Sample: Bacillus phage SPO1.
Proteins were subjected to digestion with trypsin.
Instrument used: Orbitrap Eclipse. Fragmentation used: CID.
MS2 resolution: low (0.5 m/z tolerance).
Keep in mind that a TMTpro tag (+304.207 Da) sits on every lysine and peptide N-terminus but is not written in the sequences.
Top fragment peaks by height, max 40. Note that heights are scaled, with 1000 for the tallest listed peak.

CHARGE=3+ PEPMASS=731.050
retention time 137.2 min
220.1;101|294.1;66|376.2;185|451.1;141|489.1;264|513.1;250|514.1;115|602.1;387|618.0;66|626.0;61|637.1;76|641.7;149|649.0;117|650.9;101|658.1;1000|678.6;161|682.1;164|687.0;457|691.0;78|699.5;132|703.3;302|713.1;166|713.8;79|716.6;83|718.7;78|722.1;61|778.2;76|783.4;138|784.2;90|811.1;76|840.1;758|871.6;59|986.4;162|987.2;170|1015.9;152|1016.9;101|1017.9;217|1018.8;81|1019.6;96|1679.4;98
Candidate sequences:
#1 ENTSVSSGDTVAIIPPVSGG - 60%
Measured neutral mass: 2190.128 Da
Peaks accounted for: 220.1 y3+ | 513.1 y6+ | 514.1 y6+ M+1 | 641.7 b10++ | 649.0 b3+ | 682.1 b11-H2O++ | 691.0 b11++ | 783.4 b13++ | 840.1 b14++ | 986.4 b17++